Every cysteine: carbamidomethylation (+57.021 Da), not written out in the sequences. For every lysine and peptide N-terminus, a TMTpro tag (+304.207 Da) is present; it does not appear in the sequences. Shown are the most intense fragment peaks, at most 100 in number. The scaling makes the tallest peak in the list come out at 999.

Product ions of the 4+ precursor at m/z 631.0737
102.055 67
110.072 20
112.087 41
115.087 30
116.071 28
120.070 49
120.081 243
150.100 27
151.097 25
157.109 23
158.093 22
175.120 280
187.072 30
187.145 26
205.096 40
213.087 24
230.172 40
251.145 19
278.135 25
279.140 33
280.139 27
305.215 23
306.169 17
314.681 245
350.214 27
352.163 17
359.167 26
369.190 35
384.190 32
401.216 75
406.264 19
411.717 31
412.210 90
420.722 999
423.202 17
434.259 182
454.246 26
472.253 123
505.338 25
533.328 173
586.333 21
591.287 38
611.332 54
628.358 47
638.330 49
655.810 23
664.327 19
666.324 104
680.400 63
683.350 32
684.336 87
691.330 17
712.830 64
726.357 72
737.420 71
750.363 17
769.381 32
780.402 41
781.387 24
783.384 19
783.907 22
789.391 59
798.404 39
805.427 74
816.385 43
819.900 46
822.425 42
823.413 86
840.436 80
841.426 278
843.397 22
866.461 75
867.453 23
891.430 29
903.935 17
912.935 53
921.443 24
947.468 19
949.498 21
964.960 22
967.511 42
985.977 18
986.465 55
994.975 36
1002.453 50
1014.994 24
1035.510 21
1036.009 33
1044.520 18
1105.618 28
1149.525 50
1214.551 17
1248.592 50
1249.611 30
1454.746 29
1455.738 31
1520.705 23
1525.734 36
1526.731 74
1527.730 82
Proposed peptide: EVFGETLNESRDPDRAPER (confidence 0.99)
Modified residues: only the fixed ones | Matched intensity: 74% | Bonds covered: 13 of 18 | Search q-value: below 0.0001 | Protein match: BTB/POZ domain-containing protein KCTD16 (Kctd16, Q5DTY9) | Residues: 203-221 | Residues the ladder does not order: L7-N8, E9-R11, P13-D14, P17-E18
Ion assignments: y1 (175.120) | y3 (401.216) | y4 (472.253) | y5 (628.358) | y5 2+ (314.681) | y7 (840.436) | y7 2+ (420.722) | y11 2+ (664.327) | y16 2+ (921.443) | y17 2+ (994.975) | y18 2+ (1044.520) | b1 (434.259) | b2 (533.328) | b3 (680.400) | b4 (737.420) | b5 (866.461) | b6 (967.511) | b11 2+ (783.907) | b12 2+ (841.426) | b14 2+ (947.468) | y1-H2O (157.109) | y1-NH3 (158.093) | y3-NH3 (384.190) | y4-H2O (454.246) | y5-NH3 (611.332) | y5-NH3 2+ (306.169) | y6-NH3 (726.357) | y7-H2O (822.425) | y7-NH3 (823.413) | y7-H2O 2+ (411.717) | y7-NH3 2+ (412.210) | y10-NH3 2+ (591.287) | y11-NH3 2+ (655.810) | y12-NH3 2+ (712.830) | y13-NH3 2+ (769.381) | y14-NH3 2+ (819.900) | y16-NH3 2+ (912.935) | y17-H2O 2+ (985.977) | y17-NH3 2+ (986.465) | y18-H2O 2+ (1035.510) | y18-NH3 2+ (1036.009) | b6-H2O (949.498) | a1 (406.264) | a2 (505.338) | int. GE (187.072) | int. FG (205.096) | int. DP (213.087) | int. SRD (359.167) | int. RDP (369.190) | int. PDRAPE (666.324) | imm. E (102.055) | imm. R-NH3 (112.087) | imm. F (120.081) | whole tag (305.215)

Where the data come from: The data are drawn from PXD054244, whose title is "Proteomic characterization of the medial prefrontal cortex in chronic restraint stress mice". This one is from Mus musculus. Sample details: material: medial prefrontal cortex. Protein digestion was performed with trypsin. The measurements were made on Orbitrap Fusion Lumos.